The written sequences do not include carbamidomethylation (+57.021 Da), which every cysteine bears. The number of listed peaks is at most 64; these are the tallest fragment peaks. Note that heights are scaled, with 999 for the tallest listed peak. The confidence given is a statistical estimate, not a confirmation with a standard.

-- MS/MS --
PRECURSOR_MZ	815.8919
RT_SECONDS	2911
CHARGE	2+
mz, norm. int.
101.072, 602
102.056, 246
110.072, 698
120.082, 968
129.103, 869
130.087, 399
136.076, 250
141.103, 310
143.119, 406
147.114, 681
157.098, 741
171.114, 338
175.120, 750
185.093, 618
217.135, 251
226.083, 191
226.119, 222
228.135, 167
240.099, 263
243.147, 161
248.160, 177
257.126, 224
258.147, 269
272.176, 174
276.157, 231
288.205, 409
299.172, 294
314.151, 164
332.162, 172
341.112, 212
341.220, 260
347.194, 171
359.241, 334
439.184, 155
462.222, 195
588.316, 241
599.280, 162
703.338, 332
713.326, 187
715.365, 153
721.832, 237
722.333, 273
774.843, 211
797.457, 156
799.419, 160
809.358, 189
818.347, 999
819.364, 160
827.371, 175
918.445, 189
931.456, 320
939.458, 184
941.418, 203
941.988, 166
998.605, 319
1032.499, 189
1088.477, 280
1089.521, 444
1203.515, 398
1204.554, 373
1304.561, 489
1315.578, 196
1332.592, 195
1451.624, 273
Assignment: AVQQDGTIDDNDALR
Conf.: 99%
Calculated mass: 1629.7594 Da | Precursor mass error: +6.0 ppm | Bonds covered: 11 of 14 | Protein match: Phospholipase (PLD1, A0A1D8PF62) | Residues: 43-57
Assignments:
* 101.072 = imm. Q
* 143.119 = a2+
* 171.114 = b2+
* 175.120 = y1+
* 288.205 = y2+
* 299.172 = b3+
* 359.241 = y3+
* 588.316 = y5+
* 599.280 = b6+
* 703.338 = y6+
* 721.832 = y13-H2O++
* 722.333 = y13-NH3++
* 931.456 = y8+
* 1032.499 = y9+
* 1089.521 = y10+
* 1204.554 = y11+
* 1315.578 = y12-NH3+
* 1332.592 = y12+

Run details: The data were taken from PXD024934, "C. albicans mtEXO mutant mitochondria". The sample was prepared from Candida albicans. Experimental condition: material: isolated mitochondria; extract: FASP trypsin digest. The protease here was trypsin. Peptides were fragmented with HCD and the spectra were recorded on LTQ Orbitrap Elite.